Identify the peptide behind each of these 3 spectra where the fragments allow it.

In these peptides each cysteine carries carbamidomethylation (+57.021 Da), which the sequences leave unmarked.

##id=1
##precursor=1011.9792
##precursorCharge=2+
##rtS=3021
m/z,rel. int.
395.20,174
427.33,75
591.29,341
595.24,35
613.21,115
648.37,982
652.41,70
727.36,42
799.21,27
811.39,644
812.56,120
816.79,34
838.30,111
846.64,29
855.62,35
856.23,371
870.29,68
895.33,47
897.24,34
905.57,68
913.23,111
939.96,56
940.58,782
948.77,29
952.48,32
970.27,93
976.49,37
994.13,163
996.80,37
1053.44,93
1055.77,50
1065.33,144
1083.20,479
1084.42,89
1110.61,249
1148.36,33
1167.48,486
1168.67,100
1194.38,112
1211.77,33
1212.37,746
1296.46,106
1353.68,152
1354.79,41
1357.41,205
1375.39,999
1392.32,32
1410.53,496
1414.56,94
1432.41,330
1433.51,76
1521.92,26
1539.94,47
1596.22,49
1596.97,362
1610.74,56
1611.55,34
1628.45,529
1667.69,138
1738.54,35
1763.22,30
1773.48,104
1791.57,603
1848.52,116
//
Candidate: AAAAAAGEGGEGGIEYGPVYGR - confident
Formula: C87H131N25O31
Monoisotopic mass: 2021.9443 Da
Intensity explained: 92%
Bonds covered: 18 of 21
Assigned peaks: y3 395.20, b6 427.33, y5 591.29, b8-H2O 595.24, b8 613.21, y6 648.37, b9-H2O 652.41, b10 727.36, y7 811.39, y7 isotope 812.56, b11-H2O 838.30, b11 856.23, b12-H2O 895.33, y19++ 905.57, b12 913.23, y8 940.58, b13-H2O 952.48, b13 970.27, y21++ 976.49, y9 1053.44, b14-H2O 1065.33, b14 1083.20, y10 1110.61, y11 1167.48, y11 isotope 1168.67, b15-H2O 1194.38, b15 1212.37, y12 1296.46, y13 1353.68, y13 isotope 1354.79, b16-H2O 1357.41, b16 1375.39, y14 1410.53, b17-H2O 1414.56, b17 1432.41, b17 isotope 1433.51, y16 1596.97, b19-H2O 1610.74, b19-H2O isotope 1611.55, b19 1628.45, y17 1667.69, y18 1738.54, b20 1791.57, b21 1848.52

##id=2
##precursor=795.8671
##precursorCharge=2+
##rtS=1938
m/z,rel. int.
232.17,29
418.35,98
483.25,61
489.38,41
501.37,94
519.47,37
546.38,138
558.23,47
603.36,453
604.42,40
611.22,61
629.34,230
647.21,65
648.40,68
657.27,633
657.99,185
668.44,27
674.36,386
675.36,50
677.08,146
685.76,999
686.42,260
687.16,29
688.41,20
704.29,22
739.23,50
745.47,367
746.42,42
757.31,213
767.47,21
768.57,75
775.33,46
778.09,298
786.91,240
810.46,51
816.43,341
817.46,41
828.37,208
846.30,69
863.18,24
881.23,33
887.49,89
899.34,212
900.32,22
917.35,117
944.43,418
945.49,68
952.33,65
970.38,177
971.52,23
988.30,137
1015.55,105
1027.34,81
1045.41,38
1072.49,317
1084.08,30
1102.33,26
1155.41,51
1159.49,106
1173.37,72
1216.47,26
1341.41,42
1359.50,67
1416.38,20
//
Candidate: YGPGGGSGAAAAAAGADGGR - likely / YGPGGGSAGAAAAAGADGGR - unlikely
Assigned peaks for the leading candidate: y2 232.17, b6 489.38, b7-H2O 558.23, y7 603.36, y7 isotope 604.42, y8-NH3 657.27, y8 674.36, y8 isotope 675.36, y18-H2O++ 677.08, y18++ 685.76, b9-H2O 686.42, b9 704.29, y9 745.47, y9 isotope 746.42, b10-H2O 757.31, b10 775.33, prec-H2O++ 786.91, y10 816.43, y10 isotope 817.46, b11-H2O 828.37, b11 846.30, y11 887.49, b12-H2O 899.34, b12-H2O isotope 900.32, b12 917.35, b13-H2O 970.38, b13-H2O isotope 971.52, b13 988.30, y13 1015.55, y15 1159.49, y16 1216.47, b18 1359.50

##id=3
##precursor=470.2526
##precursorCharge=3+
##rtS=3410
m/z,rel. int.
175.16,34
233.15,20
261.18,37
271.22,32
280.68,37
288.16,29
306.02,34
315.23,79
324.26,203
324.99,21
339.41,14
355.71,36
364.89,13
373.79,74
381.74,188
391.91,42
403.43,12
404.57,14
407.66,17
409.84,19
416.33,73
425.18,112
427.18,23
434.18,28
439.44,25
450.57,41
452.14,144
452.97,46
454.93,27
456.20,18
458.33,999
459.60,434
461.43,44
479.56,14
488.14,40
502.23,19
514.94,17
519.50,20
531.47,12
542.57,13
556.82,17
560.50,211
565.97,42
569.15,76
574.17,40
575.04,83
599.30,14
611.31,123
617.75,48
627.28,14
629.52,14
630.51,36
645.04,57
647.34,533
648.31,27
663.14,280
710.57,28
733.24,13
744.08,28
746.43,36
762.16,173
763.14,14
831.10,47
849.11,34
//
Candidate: IFSDSLVSSGQIR - confident
Formula: C61H101N17O21
Monoisotopic mass: 1407.7358 Da
Intensity explained: 48%
Bonds covered: 6 of 12
Assigned peaks: y1 175.16, b2 261.18, y2 288.16, y6++ 324.26, y7++ 373.79, b7++ 381.74, b8++ 425.18, b9-H2O++ 459.60, y5 560.50, y11++ 575.04, y6 647.34, b6 663.14, y7 746.43, b7 762.16, b7 isotope 763.14

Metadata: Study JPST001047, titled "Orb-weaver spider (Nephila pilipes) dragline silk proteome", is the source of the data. Biological source: Nephila pilipes. The digest was prepared with trypsin. The data come from LTQ Orbitrap. Low-resolution MS/MS; allow 0.5 m/z on fragment masses.